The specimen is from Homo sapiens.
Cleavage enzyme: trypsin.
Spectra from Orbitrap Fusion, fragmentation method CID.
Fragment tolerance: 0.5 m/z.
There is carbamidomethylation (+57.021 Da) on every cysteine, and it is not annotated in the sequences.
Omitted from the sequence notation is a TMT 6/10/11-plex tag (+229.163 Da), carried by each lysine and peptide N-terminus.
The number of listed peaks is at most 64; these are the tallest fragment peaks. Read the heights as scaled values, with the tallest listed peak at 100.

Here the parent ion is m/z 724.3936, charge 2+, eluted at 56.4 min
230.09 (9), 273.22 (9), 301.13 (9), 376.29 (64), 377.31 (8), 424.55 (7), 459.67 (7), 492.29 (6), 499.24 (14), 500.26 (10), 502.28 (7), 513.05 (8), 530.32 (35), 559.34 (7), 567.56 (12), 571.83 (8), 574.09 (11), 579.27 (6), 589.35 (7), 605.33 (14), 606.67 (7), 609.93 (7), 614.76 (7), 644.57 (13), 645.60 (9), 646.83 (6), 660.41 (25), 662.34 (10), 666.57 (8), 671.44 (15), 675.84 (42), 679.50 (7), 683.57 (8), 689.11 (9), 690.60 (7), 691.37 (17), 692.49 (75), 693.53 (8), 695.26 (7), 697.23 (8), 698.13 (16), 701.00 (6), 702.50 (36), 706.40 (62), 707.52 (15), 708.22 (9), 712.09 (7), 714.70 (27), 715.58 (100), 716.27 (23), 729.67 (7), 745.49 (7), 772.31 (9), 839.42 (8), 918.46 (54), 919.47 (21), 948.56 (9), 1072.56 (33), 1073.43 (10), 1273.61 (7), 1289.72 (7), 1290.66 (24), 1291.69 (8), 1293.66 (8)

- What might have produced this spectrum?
  ATQPSENDK (fairly confident, 95%)

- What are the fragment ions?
  273.22 = a1, 301.13 = b1, 376.29 = y1, 377.31 = y1 isotope, 459.67 = y6^2, 502.28 = a3, 530.32 = b3, 605.33 = y3, 715.58 = p-18^2, 918.46 = y6, 919.47 = y6 isotope, 1072.56 = b8, 1073.43 = b8 isotope

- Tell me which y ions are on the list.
  y1, y3 and y6.

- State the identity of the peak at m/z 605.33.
  Peak at m/z 605.33, assigned y3: the last 3 residues (NDK), charge 1+.